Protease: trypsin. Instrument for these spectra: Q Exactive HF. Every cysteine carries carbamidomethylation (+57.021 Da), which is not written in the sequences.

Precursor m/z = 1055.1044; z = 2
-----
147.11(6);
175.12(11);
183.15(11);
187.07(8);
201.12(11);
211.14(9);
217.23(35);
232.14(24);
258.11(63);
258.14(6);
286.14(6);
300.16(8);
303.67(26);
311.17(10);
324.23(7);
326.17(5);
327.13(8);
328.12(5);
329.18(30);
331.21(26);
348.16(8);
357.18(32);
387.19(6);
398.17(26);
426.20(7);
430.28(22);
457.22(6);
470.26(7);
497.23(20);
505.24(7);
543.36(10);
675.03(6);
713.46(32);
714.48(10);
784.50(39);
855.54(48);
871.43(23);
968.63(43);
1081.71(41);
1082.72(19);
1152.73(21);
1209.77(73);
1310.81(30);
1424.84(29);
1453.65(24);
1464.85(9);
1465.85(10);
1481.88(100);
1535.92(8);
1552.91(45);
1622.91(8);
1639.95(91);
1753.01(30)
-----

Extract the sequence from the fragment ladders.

The neutral mass is 2108.194 Da for the 2+ precursor at m/z 1055.1044.

y series read C-terminus first; origin at water plus a proton (19.018):
y1 175.12: +156.10 = R
y2 232.14: +57.02 = G
y3 331.21: +99.07 = V
y4 430.28: +99.07 = V
y5 543.36: +113.08 = L/I
y7 713.46: +170.10 = a gap (could be A + V, or G + L/I, in either order)
y8 784.50: +71.04 = A
y9 855.54: +71.04 = A
y10 968.63: +113.09 = L/I
y11 1081.71: +113.08 = L/I
y12 1152.73: +71.02 = A
y13 1209.77: +57.04 = G
y14 1310.81: +101.04 = T
y15 1424.84: +114.03 = N
y16 1481.88: +57.04 = G
y17 1552.91: +71.03 = A
y18 1639.95: +87.04 = S
From the end of the y ladder to the whole peptide (MH+): 469.25 = an open gap

b series, reading in from the N-terminus, initial value a proton (1.007):
b(n) 187.07: +186.06 = a gap (could be W, or A + D, or E + G, in either order)
b(n) 258.11: +71.04 = A
b(n) 357.18: +99.07 = V
b(n) 470.26: +113.08 = L/I

That gives <186.06>AVLSAGNTGALLAA<170.10>LVVGR; these steps do not settle the rest. L = Leu or Ile.

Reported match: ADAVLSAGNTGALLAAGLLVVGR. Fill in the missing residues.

186.06 = AD (calculated 186.064)
170.10 = GL (calculated 170.106)
The whole peptide comes to 2108.195 Da, against 2108.194 measured.

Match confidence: very high
Fragment ions: y16 1481.88, y18 1639.95, y13 1209.77, b3 258.11, y9 855.54, y17 1552.91, y10 968.63, y11 1081.71, y8 784.50, b4 357.18, y7 713.46, y14 1310.81, a4 329.18, y15 1424.84, y3 331.21, y2 232.14, y4 430.28, y12 1152.73, internal LS 201.12, y1 175.12, y5 543.36, y16-NH3 M+1 1465.85, y16-NH3 1464.85, y18-NH3 1622.91, b2 187.07, b5 470.26, internal DAV 286.14